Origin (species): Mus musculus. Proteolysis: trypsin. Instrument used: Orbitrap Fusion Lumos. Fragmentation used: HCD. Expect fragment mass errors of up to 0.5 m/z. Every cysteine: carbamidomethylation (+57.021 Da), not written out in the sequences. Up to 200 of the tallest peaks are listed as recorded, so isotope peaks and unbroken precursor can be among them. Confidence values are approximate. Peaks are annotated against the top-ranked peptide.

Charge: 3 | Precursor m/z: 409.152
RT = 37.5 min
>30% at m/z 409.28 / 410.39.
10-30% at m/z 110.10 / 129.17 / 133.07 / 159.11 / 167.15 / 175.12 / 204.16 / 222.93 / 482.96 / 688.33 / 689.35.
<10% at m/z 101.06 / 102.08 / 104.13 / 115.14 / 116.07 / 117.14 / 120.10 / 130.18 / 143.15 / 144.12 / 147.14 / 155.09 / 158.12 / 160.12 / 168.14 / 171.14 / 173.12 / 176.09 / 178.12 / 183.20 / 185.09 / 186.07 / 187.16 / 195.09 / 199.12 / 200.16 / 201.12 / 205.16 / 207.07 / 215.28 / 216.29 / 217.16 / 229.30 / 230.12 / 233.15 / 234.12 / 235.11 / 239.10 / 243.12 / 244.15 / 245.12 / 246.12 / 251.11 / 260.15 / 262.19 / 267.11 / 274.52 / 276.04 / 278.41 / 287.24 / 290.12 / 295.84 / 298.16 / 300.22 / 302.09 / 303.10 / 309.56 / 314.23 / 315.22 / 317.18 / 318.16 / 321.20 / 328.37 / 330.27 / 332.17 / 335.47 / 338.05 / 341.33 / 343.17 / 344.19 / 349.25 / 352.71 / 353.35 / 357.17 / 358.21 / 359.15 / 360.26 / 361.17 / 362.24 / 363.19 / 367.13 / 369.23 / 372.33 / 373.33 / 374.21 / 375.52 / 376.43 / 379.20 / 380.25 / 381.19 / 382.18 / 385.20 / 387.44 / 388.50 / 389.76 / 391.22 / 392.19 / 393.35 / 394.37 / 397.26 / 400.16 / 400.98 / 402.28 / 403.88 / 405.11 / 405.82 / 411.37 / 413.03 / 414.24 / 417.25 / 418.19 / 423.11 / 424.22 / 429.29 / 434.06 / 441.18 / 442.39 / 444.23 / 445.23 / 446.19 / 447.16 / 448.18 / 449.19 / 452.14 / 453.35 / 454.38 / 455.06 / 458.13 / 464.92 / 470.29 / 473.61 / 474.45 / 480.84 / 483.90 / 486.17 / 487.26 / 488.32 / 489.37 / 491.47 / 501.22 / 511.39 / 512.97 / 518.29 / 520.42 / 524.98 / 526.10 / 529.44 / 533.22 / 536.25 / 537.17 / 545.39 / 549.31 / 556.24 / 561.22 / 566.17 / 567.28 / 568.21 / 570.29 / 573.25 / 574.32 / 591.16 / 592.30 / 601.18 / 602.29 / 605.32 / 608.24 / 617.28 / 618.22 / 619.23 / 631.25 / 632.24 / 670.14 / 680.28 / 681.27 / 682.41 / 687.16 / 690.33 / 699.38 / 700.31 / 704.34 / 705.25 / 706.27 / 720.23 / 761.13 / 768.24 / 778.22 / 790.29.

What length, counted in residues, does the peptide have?
A total of 9 residues.

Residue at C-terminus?
It is lysine (K).

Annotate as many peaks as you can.
* 104.13 = immonium M
* 110.10 = immonium H
* 129.17 = y1-H2O
* 133.07 = a1
* 147.14 = y1
* 204.16 = y2
* 317.18 = y3
* 389.76 = b5^2
* 448.18 = y4
* 453.35 = y7^2
* 458.13 = b3
* 608.24 = y5
* 618.22 = b4
* 619.23 = b4 isotope
* 778.22 = b5

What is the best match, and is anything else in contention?
1) CCHCCMLGK	firm, 99%

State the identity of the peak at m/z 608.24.
You are looking at y5 at m/z 608.24, which corresponds to the last 5 residues (CMLGK), charge 1+.

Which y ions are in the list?
y1, y2, y3, y4, y5 and y7.